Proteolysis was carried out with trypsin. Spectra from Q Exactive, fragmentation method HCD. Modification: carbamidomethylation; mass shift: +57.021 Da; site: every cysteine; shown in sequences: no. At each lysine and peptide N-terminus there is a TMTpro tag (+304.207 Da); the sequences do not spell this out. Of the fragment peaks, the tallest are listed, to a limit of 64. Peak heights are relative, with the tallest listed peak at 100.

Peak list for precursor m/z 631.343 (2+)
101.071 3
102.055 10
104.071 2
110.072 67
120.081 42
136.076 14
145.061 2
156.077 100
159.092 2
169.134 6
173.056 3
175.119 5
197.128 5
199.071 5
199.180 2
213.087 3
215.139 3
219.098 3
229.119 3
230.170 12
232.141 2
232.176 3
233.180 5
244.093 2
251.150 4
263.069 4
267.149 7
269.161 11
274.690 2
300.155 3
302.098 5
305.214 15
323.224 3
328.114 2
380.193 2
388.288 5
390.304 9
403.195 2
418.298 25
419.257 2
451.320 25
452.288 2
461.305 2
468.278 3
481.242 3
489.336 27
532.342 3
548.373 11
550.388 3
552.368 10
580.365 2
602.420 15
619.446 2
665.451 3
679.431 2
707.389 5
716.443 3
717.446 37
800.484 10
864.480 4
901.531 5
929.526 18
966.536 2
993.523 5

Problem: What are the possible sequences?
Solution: LALDM(+15.99)EIH
Assignment confidence: 99%

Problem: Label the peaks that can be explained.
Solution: y1 (156.077) | immonium H (110.072) | b4 (717.446) | b2 (489.336) | b1 (418.298) | b6-CH4SO (929.526) | tag ion (305.214) | b3 (602.420) | y2 (269.161) | immonium E (102.055) | b5-CH4SO (800.484) | a1 (390.304) | b6 (993.523) | b5 (864.480) | internal DM(+15.99) (263.069) | y2-H2O (251.150) | y4-CH4SO (481.242) | internal ALD (300.155) | internal LD (229.119) | y3-H2O (380.193)

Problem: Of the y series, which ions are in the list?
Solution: y1 and y2.

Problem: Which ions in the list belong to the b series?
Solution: b1, b2, b3, b4, b5 and b6.

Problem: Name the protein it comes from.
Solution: Prelamin-A/C (LMNA, P02545), residues 367 to 374.

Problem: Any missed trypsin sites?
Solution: Missed cleavages: none.